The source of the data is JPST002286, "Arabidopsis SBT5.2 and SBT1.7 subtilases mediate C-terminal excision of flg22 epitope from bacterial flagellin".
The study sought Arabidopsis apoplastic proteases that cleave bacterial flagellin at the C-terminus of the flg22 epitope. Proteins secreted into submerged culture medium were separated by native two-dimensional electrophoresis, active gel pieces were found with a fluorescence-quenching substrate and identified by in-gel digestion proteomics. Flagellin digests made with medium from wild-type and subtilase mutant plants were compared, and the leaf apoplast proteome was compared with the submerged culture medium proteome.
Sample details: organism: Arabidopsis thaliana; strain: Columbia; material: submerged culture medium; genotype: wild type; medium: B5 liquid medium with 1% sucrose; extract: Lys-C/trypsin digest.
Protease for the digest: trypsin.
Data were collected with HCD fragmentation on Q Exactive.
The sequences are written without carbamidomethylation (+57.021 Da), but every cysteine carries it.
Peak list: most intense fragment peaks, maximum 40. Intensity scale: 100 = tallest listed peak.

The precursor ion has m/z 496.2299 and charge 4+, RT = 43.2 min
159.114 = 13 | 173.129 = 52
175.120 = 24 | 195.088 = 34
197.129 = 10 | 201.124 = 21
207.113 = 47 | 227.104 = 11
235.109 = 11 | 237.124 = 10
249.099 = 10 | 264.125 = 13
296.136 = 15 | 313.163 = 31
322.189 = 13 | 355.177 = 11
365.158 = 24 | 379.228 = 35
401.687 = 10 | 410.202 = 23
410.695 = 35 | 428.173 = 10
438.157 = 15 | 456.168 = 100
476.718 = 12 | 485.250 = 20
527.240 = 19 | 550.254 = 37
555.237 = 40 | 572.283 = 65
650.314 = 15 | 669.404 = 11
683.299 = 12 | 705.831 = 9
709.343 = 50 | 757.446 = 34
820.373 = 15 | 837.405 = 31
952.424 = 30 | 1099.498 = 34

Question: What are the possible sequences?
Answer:
1) HGTCVQSIFDQHSYFR (confident)

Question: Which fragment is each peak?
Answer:
y1	175.120
y2	322.189
y3	485.250
y4	572.283
y5	709.343
y5++	355.177
y6	837.405
y7	952.424
y7++	476.718
y8	1099.498
y8++	550.254
y10++	650.314
b2	195.088
b3	296.136
b4	456.168
b5	555.237
b6	683.299
y6-NH3	820.373
y6-H2O++	410.202
y6-NH3++	410.695
y11-NH3++	705.831
b4-H2O	438.157
a4	428.173
a5	527.240
SI-CO internal	173.129
SI internal	201.124

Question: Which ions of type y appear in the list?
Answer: y1, y2, y3, y4, y5, y6, y7, y8 and y10.

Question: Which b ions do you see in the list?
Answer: b2, b3, b4, b5 and b6.